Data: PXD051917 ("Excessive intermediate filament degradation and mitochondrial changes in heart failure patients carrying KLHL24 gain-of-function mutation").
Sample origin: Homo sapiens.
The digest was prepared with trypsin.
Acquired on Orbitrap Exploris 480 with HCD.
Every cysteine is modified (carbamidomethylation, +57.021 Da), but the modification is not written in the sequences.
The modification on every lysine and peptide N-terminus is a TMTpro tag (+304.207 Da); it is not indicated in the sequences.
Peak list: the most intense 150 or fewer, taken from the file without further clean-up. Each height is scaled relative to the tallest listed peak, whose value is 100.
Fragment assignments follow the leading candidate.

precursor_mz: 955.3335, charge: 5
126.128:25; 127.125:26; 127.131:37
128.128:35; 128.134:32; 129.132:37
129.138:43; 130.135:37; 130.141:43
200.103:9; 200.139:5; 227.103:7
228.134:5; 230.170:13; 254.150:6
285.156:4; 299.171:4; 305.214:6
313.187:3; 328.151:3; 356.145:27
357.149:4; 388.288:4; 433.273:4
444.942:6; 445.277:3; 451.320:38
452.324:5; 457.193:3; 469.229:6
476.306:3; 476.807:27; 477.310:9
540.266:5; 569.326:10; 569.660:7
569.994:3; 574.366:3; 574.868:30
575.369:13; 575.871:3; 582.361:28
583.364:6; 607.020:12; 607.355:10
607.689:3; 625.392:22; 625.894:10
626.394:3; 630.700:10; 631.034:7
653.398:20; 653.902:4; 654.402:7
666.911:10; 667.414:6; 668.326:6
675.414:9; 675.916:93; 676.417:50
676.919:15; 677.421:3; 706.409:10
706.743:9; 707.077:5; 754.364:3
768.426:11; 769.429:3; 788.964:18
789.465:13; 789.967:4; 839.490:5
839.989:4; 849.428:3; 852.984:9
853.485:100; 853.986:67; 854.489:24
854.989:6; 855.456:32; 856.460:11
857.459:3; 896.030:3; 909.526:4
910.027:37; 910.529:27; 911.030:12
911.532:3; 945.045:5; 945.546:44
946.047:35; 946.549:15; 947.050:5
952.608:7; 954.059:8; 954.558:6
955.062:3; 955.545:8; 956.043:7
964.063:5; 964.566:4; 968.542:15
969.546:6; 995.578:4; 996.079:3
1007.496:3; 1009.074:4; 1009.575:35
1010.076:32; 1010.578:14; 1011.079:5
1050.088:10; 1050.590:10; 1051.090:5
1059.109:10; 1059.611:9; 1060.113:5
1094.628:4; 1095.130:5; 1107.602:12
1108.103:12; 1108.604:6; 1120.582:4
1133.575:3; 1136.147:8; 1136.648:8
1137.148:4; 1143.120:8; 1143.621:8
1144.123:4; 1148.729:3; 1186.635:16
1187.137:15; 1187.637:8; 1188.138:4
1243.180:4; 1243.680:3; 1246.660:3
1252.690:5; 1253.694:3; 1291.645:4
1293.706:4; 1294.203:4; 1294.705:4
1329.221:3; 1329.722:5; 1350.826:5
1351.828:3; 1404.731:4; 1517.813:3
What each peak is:
m/z 126.13: reporter ion
m/z 127.13: reporter ion
m/z 127.13: reporter ion
m/z 128.13: reporter ion
m/z 128.13: reporter ion
m/z 129.13: reporter ion
m/z 129.14: reporter ion
m/z 130.14: reporter ion
m/z 130.14: reporter ion
m/z 200.10: AQ internal
m/z 200.14: QV-CO internal
m/z 227.10: PE internal
m/z 228.13: QV internal
m/z 285.16: IGN internal
m/z 299.17: AQV internal
m/z 305.21: intact tag
m/z 313.19: IAQ internal
m/z 328.15: TPE internal
m/z 356.15: PEE internal
m/z 357.15: PEE internal isotope
m/z 433.27: b1
m/z 451.32: y1
m/z 452.32: y1 isotope
m/z 457.19: TPEE internal
m/z 469.23: PEEI internal
m/z 476.81: b3++
m/z 477.31: b3++ isotope
m/z 540.27: PEEIA internal
m/z 574.87: b5++
m/z 575.37: b5++ isotope
m/z 575.87: b5++ 2nd isotope
m/z 582.36: y2
m/z 583.36: y2 isotope
m/z 625.39: b6++
m/z 625.89: b6++ isotope
m/z 626.39: b6++ 2nd isotope
m/z 653.40: y3
m/z 654.40: y3 isotope
m/z 666.91: b7-H2O++
m/z 667.41: b7-H2O++ isotope
m/z 668.33: PEEIAQ internal
m/z 675.92: b7++
m/z 676.42: b7++ isotope
m/z 676.92: b7++ 2nd isotope
m/z 677.42: b7++ 3rd isotope
m/z 768.43: y4
m/z 769.43: y4 isotope
m/z 788.96: b9++
m/z 789.47: b9++ isotope
m/z 789.97: b9++ 2nd isotope
m/z 853.49: b10++
m/z 853.99: b10++ isotope
m/z 854.49: b10++ 2nd isotope
m/z 854.99: b10++ 3rd isotope
m/z 855.46: y5
m/z 856.46: y5 isotope
m/z 857.46: y5 2nd isotope
m/z 910.03: b11++
m/z 910.53: b11++ isotope
m/z 911.03: b11++ 2nd isotope
m/z 911.53: b11++ 3rd isotope
m/z 945.55: b12++
m/z 946.05: b12++ isotope
m/z 946.55: b12++ 2nd isotope
m/z 947.05: b12++ 3rd isotope
m/z 952.61: b3
m/z 964.06: y12++
m/z 964.57: y12++ isotope
m/z 968.54: y6
m/z 969.55: y6 isotope
m/z 1009.58: b13++
m/z 1010.08: b13++ isotope
m/z 1010.58: b13++ 2nd isotope
m/z 1011.08: b13++ 3rd isotope
m/z 1050.09: y14++
m/z 1050.59: y14++ isotope
m/z 1051.09: y14++ 2nd isotope
m/z 1059.11: b14++
m/z 1059.61: b14++ isotope
m/z 1060.11: b14++ 2nd isotope
m/z 1094.63: b15++
m/z 1095.13: b15++ isotope
m/z 1136.15: b16-H2O++
m/z 1136.65: b16-H2O++ isotope
m/z 1137.15: b16-H2O++ 2nd isotope
m/z 1148.73: b5
m/z 1252.69: y9
m/z 1253.69: y9 isotope
m/z 1350.83: b7
m/z 1351.83: b7 isotope
Candidates:
1) QSKPVTTPEEIAQVATISANGDKEIGNIISDAMK | 99%
Modified residues: only the fixed ones
Calculated mass: 4771.6424 Da
Matched intensity: 81%
Bonds covered: 21 of 33
Protein match: 60 kDa heat shock protein, mitochondrial (HSPD1, P10809)
Location: 158-191
Organism: Homo sapiens
Precursor neutral mass: 4771.631 Da
Stretches of unproven order: S2-K3, P4-V5, P8-E9, T16-N20, G21-D22, K23-I25, G26-I28